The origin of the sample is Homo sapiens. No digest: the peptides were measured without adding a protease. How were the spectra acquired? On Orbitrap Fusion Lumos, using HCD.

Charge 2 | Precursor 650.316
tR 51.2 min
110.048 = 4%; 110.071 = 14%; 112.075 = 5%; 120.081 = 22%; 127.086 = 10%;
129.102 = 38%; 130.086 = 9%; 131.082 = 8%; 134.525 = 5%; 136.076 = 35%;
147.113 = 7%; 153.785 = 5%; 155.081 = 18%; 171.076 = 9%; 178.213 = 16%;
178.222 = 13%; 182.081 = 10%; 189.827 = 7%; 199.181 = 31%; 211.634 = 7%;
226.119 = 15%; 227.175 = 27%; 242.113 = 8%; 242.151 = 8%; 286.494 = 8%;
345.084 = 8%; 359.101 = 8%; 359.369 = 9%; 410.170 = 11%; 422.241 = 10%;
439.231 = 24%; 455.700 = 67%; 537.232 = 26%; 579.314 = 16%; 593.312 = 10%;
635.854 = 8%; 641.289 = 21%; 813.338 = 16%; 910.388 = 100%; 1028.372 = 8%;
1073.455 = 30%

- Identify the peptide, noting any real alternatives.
  IIYPGDSDTRY
Conf.: secure

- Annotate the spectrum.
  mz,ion
182.081,y1
439.231,y3
641.289,y5
813.338,y7
910.388,y8
455.700,y8^2
1073.455,y9
537.232,y9^2
227.175,b2
199.181,a2
127.086,int. PG-28
155.081,int. PG
136.076,immonium Y